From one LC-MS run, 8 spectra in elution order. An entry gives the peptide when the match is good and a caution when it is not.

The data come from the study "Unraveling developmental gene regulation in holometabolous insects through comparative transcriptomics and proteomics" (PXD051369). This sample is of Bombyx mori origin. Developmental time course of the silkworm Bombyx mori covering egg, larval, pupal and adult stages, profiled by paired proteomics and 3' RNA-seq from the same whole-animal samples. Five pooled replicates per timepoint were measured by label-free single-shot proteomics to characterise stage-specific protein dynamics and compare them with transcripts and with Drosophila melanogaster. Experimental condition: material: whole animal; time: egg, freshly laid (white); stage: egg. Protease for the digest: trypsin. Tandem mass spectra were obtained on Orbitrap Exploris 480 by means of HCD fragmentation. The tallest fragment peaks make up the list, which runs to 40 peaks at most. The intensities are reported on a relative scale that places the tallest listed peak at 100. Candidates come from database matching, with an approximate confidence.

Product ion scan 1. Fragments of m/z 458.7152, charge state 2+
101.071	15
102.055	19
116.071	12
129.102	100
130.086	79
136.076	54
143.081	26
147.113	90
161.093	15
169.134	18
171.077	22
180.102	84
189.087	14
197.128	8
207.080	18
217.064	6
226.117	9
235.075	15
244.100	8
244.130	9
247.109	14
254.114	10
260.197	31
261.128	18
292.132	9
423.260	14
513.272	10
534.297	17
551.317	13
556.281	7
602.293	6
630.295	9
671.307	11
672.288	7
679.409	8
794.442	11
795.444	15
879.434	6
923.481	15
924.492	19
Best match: unidentified
Several fragments fit a peptide of similar m/z: IM(ox)STEDKQYLK, 3+, precursor 457.90. Ions: y1 at 147.113; y2 at 260.197; b2 at 261.128; y3 at 423.260; y4 at 551.317; y5 at 679.409; y6 at 794.442; y7 at 923.481

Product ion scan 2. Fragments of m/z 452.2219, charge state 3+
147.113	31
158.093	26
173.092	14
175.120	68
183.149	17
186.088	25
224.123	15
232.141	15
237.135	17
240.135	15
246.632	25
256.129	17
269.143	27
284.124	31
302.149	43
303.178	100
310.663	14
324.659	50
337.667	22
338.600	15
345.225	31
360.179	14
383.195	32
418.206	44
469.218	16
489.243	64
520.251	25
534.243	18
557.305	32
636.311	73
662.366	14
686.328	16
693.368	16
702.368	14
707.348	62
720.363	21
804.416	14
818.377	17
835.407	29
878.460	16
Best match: no peptide assigned

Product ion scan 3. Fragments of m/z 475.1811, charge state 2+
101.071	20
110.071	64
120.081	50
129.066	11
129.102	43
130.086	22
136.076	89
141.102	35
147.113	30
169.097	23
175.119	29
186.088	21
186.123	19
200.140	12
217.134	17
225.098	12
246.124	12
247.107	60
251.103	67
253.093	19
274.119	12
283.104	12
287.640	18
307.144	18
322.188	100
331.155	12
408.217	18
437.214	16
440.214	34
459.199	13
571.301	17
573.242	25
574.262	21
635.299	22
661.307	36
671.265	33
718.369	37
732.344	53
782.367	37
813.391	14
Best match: DYGC(cam)FC(cam)K
Match confidence: low, 45%
Fragment annotation: imm. F at 120.081; y1-H2O at 129.102; y1-NH3 at 130.086; imm. Y at 136.076; y1 at 147.113; a2 at 251.103; y2 at 307.144; y5 at 671.265

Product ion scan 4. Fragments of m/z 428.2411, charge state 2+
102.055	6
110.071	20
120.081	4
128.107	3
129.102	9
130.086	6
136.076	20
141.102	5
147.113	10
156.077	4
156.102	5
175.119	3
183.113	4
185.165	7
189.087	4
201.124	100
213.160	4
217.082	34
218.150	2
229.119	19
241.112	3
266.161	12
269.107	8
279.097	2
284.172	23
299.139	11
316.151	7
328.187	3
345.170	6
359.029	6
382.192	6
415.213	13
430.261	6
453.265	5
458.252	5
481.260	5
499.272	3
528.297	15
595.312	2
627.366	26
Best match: DIVLMHK
Match confidence: high, 90%
Mods: none | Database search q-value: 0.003
Fragment annotation: imm. H at 110.071; y1-H2O at 129.102; y1-NH3 at 130.086; y1 at 147.113; IV-CO internal at 185.165; a2 at 201.124; IV internal at 213.160; b2 at 229.119; MH-CO internal at 241.112; y2-H2O at 266.161; MH internal at 269.107; y2 at 284.172; b3 at 328.187; LMH internal at 382.192; y3 at 415.213; VLMH internal at 481.260; y4 at 528.297; y5 at 627.366

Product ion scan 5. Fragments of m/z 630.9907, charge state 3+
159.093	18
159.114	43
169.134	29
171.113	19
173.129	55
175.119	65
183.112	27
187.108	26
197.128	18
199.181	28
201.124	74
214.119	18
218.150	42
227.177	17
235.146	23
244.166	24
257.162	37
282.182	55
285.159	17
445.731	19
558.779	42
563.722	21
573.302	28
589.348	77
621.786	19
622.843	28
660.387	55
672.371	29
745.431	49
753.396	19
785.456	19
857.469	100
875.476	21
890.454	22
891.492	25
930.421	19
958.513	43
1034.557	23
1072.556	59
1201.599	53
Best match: none found

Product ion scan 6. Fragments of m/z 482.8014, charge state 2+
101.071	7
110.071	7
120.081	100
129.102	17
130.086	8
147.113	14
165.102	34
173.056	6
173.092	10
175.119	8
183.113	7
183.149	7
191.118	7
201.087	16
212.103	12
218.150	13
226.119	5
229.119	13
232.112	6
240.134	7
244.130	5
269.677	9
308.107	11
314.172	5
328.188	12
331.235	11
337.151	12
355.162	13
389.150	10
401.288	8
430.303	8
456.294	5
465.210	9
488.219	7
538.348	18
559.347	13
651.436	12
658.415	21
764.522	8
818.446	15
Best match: AELLHLLR
Match confidence: high, 85%
Mods: none | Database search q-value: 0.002
Fragment annotation: imm. H at 110.071; a2 at 173.092; y1 at 175.119; b2 at 201.087; y4²⁺ at 269.677; b3 at 314.172; y3 at 401.288; y4 at 538.348; y5 at 651.436; y6 at 764.522
Probably mixed in: FC(cam)VEVLAK, 2+, precursor 483.26. Ions: y1 at 147.113; y2 at 218.150; b2 at 308.107; y3 at 331.235; y4 at 430.303; y5 at 559.347; y6 at 658.415; y7 at 818.446

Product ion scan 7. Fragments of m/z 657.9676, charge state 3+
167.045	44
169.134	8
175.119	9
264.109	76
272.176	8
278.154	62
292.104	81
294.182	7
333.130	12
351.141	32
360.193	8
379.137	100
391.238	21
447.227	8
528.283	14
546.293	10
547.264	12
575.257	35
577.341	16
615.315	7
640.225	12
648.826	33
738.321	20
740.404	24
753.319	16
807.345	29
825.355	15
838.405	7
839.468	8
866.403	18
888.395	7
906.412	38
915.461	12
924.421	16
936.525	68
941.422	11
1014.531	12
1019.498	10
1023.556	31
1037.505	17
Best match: no reliable match

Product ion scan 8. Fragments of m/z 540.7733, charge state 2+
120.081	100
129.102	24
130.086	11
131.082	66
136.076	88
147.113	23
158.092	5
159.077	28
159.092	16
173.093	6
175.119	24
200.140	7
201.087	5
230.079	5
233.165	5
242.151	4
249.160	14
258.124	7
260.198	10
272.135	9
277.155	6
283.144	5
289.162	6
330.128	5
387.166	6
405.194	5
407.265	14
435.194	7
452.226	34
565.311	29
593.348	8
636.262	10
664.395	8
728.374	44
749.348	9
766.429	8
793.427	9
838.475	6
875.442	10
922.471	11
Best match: SAEEAWFIK
Match confidence: high, 95%
Mods: none | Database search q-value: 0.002
Fragment annotation: imm. F at 120.081; y1-H2O at 129.102; y1-NH3 at 130.086; a2 at 131.082; y1 at 147.113; b2 at 159.077; imm. W at 159.092; AE-CO internal at 173.093; AE internal at 201.087; AW internal at 258.124; y2 at 260.198; AEE internal at 330.128; EAW internal at 387.166; AWF internal at 405.194; y3 at 407.265; y4 at 593.348; y6 at 793.427; y7 at 922.471